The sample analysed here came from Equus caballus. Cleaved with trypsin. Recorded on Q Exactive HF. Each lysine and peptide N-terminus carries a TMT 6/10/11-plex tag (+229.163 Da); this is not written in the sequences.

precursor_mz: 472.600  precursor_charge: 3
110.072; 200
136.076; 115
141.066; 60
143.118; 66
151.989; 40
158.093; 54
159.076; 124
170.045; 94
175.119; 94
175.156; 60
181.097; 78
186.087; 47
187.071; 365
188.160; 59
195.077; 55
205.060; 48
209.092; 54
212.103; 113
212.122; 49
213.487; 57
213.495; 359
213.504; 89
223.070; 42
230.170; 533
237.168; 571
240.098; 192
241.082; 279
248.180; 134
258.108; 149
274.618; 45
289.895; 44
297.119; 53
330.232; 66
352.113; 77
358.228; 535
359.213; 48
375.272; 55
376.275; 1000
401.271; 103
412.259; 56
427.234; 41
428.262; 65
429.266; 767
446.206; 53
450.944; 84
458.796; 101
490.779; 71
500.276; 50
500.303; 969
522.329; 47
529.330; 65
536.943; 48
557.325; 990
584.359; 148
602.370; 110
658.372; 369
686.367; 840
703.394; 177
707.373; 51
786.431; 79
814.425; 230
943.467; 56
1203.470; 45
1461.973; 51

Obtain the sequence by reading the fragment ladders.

From precursor m/z 472.600 and charge 3+, the neutral mass comes to 1414.778 Da.

Starting from a proton (1.007), the b series reads from the N-terminus:
b1 358.228: +357.221 = Q with the terminal +229.16
b2 429.266: +71.038 = A
b3 500.303: +71.037 = A
b4 557.325: +57.022 = G
b5 686.367: +129.042 = E
b6 814.425: +128.058 = Q
b7 943.467: +129.042 = E
MH+ - H2O - last b ion: 454.31 = a gap consistent with K(+229.16) + P

From these steps alone: QAAGEQE<gap 454.31>.

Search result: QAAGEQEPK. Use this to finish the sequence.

- PK(+229.16): calculated 454.311, observed 454.31
Whole peptide: calculated 1414.782 Da, measured 1414.778.

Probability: 99%
Fragment assignments:
| m/z | ion |
|---|---|
| 159.076 | int. GE-CO |
| 187.071 | int. GE |
| 230.170 | intact tag |
| 237.168 | y(2)(2+) |
| 240.098 | int. EQ-H2O |
| 258.108 | int. EQ |
| 330.232 | a(1) |
| 358.228 | b(1) |
| 376.275 | y(1) |
| 401.271 | a(2) |
| 429.266 | b(2) |
| 500.303 | b(3) |
| 529.330 | a(4) |
| 557.325 | b(4) |
| 584.359 | y(3)-H2O |
| 602.370 | y(3) |
| 658.372 | a(5) |
| 686.367 | b(5) |
| 786.431 | a(6) |
| 814.425 | b(6) |
| 943.467 | b(7) |